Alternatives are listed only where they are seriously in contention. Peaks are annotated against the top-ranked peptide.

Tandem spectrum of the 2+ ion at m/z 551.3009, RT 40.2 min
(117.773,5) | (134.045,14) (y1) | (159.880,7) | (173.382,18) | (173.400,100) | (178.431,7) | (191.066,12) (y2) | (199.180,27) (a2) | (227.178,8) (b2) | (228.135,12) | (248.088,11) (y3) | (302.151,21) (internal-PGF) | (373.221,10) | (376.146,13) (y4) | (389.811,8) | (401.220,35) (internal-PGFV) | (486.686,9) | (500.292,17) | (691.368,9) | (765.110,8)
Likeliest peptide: IIPGFVVQGGD (very strong)
Calculated monoisotopic mass: 1100.5866 Da
Cleavages seen: 5 of 10
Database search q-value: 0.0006
Source protein: Peptidyl-prolyl cis-trans isomerase (ppiB, A0A0D8FWD5)
Residues: 82-92
Organism: Ferrimicrobium acidiphilum
Neutral mass: 1100.587 Da
Termini: one end was not made by the enzyme
Order not shown by the fragments: P3-V7

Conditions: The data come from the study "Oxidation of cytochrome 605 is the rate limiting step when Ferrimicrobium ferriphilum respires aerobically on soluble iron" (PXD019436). Organism(s): Ferrimicrobium acidiphilum DSM 19497. Sample conditions: run type: fraction series; strain: DSM 19497; material: cells; fraction: basic reverse phase fraction 02. The digest was prepared with trypsin. Mass spectrometer: Orbitrap Fusion. Fragmentation method: HCD.